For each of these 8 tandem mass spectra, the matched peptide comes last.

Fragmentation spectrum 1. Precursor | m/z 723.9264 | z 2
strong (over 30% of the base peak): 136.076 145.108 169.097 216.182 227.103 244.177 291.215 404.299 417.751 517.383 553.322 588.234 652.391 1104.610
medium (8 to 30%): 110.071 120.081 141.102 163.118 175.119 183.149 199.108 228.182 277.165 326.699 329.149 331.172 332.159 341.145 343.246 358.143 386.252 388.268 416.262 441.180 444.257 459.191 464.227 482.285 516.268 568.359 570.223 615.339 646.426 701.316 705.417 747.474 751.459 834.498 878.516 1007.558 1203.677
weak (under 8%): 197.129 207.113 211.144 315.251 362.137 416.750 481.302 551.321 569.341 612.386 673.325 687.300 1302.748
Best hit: [iTRAQ4plex]-VVPEMTEILK[iTRAQ4plex] (very high, 99%)
Formula: C60[13C]6H115N13[15N]2O18S | Bond coverage: 9 of 9 | Taxon: Mus musculus
Peak annotations:
291.215	y1
244.177	b1
1104.610	y8
404.299	y2
145.108	intact tag
216.182	a1
517.383	y3
588.234	int PEMTE
343.246	b2
358.143	int PEM
747.474	y5
878.516	y6
646.426	y4
701.316	int PEMTEI
1007.558	y7
1203.677	y9
459.191	int PEMT
315.251	a2
362.137	int EMT
569.341	b4

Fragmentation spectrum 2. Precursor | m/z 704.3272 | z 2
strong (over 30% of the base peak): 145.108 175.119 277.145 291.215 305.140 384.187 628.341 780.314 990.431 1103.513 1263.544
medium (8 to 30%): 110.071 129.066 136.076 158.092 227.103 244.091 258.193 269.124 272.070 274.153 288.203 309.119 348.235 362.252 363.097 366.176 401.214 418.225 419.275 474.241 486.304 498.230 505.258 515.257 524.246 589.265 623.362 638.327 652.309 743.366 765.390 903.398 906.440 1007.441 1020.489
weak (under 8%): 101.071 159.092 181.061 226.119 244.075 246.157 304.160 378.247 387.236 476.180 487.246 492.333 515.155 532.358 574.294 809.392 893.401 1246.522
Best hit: [iTRAQ4plex]-C[Carbamidomethyl]LSC[Carbamidomethyl]DLNPER (very high, 99%)
Formula: C53[13C]3H94N17[15N]O20S2 | Bond coverage: 9 of 9 | Taxon: Mus musculus
Peak annotations:
175.119	y1
628.341	y5
305.140	b1
780.314	b5
277.145	a1
384.187	y3-NH3
145.108	intact tag
990.431	y8
1103.513	y9
401.214	y3
227.103	int PE
418.225	b2
158.092	y1-NH3
515.257	y4
903.398	y7
498.230	y4-NH3
363.097	int SC[Carbamidomethyl]D
743.366	y6
505.258	b3
1007.441	b7
487.246	b3-H2O
893.401	b6
476.180	int LSC[Carbamidomethyl]D
304.160	y2

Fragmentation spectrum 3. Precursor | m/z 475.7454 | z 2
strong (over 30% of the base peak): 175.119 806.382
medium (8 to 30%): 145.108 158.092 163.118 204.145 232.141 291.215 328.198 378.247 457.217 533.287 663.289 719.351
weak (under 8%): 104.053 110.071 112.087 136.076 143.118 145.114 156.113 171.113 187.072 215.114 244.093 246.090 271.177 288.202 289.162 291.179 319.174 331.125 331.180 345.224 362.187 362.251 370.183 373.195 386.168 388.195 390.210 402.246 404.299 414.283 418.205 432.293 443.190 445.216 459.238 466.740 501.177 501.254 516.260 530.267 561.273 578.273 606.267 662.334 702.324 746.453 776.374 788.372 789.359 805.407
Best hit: [iTRAQ4plex]-SGEGMGIR (very high, 99%)
Formula: C35[13C]3H67N12[15N]O13S | Bond coverage: 6 of 7
Peak annotations:
175.119	y1
663.289	b6
719.351	y7
533.287	y5
145.108	intact tag
232.141	b1
158.092	y1-NH3
457.217	b4-H2O
204.145	a1
328.198	y3-NH3
606.267	b5
418.205	b3
578.273	a5
143.118	int GI-CO
271.177	y2-NH3
390.210	a3
776.374	b7
516.260	y5-NH3
345.224	y3
112.087	imm R-NH3
466.740	precursor-H2O^2
662.334	y6
104.053	imm M
171.113	int GI
459.238	y4-NH3
289.162	b2
187.072	int GE
244.093	int GEG
246.090	int GMG
702.324	y7-NH3
288.202	y2

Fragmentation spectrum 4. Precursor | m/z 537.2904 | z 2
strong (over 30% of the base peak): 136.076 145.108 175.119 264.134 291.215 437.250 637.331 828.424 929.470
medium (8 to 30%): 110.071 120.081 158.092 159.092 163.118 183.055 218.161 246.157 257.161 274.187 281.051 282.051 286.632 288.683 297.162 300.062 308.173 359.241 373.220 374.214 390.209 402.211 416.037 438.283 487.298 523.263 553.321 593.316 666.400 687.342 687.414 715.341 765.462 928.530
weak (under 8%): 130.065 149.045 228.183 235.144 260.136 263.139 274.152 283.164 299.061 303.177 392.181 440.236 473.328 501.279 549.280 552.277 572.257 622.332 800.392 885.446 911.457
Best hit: [iTRAQ4plex]-TIYDYVR (very high, 99%)
Formula: C47[13C]3H76N11[15N]O14 | Bond coverage: 6 of 6 | Taxon: Mus musculus
Peak annotations:
175.119	y1
437.250	y3
637.331	b4
136.076	imm Y
145.108	intact tag
828.424	y6
246.157	b1
715.341	y5
158.092	y1-NH3
218.161	a1
359.241	b2
274.187	y2
257.161	y2-NH3
552.277	y4
800.392	b5
392.181	int IYD

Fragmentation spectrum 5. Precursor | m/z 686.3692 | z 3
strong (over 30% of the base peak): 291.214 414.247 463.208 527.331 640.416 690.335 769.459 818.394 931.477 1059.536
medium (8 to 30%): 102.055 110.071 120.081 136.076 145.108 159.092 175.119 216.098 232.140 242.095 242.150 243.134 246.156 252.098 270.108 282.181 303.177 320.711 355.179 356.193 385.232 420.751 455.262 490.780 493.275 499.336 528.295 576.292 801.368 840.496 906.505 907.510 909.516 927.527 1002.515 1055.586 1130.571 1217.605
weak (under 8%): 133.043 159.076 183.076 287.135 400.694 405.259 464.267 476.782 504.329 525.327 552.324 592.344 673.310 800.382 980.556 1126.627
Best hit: [iTRAQ4plex]-TPAILEASAGAIQNLC[Carbamidomethyl]AGR (very high, 99%)
Formula: C84[13C]3H149N26[15N]O28S | Bond coverage: 17 of 18
Peak annotations:
527.331	b4
818.394	y7
640.416	b5
1059.536	y10
769.459	b6
690.335	y6
931.477	y8
414.247	b3
463.208	y4
175.119	y1
801.368	y7-NH3
909.516	b8-H2O
576.292	y5
840.496	b7
303.177	y3
243.134	int LE
145.108	intact tag
1055.586	b10
1002.515	y9
246.156	b1
102.055	imm E
232.140	y2
499.336	a4
1130.571	y11
216.098	int SAG
1217.605	y12
242.150	int IQ
356.193	int IQN
927.527	b8
282.181	int PAI
1126.627	b11
159.076	int AS
980.556	b9-H2O
673.310	y6-NH3
133.043	imm C(cam)
287.135	int ASAG

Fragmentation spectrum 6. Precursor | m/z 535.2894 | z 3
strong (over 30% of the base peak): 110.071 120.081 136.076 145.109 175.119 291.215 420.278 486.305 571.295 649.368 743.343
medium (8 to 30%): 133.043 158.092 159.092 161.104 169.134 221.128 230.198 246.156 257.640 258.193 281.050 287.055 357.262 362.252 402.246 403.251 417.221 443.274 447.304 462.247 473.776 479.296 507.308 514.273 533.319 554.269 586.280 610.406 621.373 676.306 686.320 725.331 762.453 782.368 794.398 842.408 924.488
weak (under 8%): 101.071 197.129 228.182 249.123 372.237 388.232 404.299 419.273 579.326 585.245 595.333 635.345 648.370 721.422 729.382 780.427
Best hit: [iTRAQ4plex]-IVEYLVGDGPQNR (very high, 99%)
Formula: C68[13C]3H114N19[15N]O22 | Bond coverage: 11 of 12 | Taxon: Mus musculus
Peak annotations:
571.295	y5
486.305	b3
649.368	b4
743.343	y7
136.076	imm Y
175.119	y1
145.109	intact tag
621.373	a4
762.453	b5
258.193	b1
357.262	b2
514.273	y4
842.408	y8
686.320	y6
257.640	y4^2
158.092	y1-NH3
417.221	y3
230.198	a1
554.269	y5-NH3
725.331	y7-H2O
101.071	imm Q

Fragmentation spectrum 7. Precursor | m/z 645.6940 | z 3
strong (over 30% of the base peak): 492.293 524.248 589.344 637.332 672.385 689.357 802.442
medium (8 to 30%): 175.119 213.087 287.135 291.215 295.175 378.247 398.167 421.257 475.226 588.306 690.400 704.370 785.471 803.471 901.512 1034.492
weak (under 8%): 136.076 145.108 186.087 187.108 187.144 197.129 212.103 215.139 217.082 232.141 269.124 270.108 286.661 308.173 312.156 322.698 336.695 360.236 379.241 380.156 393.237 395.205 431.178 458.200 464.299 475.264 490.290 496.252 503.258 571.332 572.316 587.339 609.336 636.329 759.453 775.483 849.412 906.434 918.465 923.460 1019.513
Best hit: [iTRAQ4plex]-YLAPTILTDVDPNSK[iTRAQ4plex] (very high, 99%)
Formula: C82[13C]6H143N19[15N]2O27 | Bond coverage: 12 of 14
Peak annotations:
589.344	b4
492.293	b3
672.385	b5-H2O
690.400	b5
378.247	y2
785.471	b6-H2O
421.257	b2
704.370	y5
803.471	b6
291.215	y1
213.087	int DP
295.175	y4^2
308.173	b1
572.316	y4-NH3
215.139	int TI
217.082	int TD
187.144	int TI-CO
197.129	int TI-H2O
1019.513	y8
145.108	intact tag
918.465	y7
775.483	a6
312.156	int VDP
475.264	y3-NH3
571.332	b4-H2O
464.299	a3
136.076	imm Y
286.661	y4-NH3^2
212.103	int PN
360.236	y2-H2O
431.178	int TDVD

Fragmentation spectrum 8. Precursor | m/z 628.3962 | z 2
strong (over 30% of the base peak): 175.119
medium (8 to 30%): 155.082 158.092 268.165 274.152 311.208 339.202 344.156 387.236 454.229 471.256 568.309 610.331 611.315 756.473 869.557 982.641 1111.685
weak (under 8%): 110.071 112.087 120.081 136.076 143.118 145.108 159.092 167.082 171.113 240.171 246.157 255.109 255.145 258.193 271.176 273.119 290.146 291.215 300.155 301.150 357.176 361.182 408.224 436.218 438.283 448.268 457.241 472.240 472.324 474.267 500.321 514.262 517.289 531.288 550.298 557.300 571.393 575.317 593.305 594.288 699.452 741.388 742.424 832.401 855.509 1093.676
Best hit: [iTRAQ4plex]-ELLGQGLLLR (very high, 99%)
Formula: C54[13C]3H102N15[15N]O15 | Bond coverage: 8 of 9 | Taxon: Mus musculus
Peak annotations:
175.119	y1
756.473	y7
982.641	y9
869.557	y8
274.152	b1
158.092	y1-NH3
387.236	b2
145.108	intact tag
246.157	a1
742.424	b6
500.321	b3
571.393	y5
112.087	imm R-NH3
855.509	b7
271.176	y2-NH3
699.452	y6
472.324	a3

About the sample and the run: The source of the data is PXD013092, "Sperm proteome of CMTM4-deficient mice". The analysed material came from Mus musculus. Sample conditions: material: sperm; itraq mix: Cmtm4 knockout and wild type. For digestion, trypsin was used. Mass spectrometer: Q Exactive.